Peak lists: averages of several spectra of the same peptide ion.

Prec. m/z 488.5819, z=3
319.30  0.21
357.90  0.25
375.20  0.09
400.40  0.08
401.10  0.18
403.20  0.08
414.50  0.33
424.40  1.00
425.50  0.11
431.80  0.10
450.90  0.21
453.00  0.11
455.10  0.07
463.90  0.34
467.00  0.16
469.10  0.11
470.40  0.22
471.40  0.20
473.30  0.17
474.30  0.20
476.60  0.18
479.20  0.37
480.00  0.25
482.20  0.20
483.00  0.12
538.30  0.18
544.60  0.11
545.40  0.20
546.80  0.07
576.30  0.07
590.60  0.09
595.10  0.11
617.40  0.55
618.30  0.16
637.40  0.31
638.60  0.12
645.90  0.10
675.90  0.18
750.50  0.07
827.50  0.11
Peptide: LYC[+57.0215]SLHDTVLSR 0.90
Formula: C63H102N18O20S | Protein match: Mitochondrial cox1 translation regulator ppr4 (ppr4, O14275) | Organism: Schizosaccharomyces pombe | Residues the ladder does not order: Y2-L5, H6-T8, L10-R12
Peak identities: y3 375.20, y4 474.30, y7 827.50, y7^2 414.50, y11^2 675.90, b5 637.40, b9^2 545.40, b5 iso1 638.60

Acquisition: Taxonomy: Schizosaccharomyces pombe. The fragments were produced by CID. Fragment tolerance: 0.5 m/z.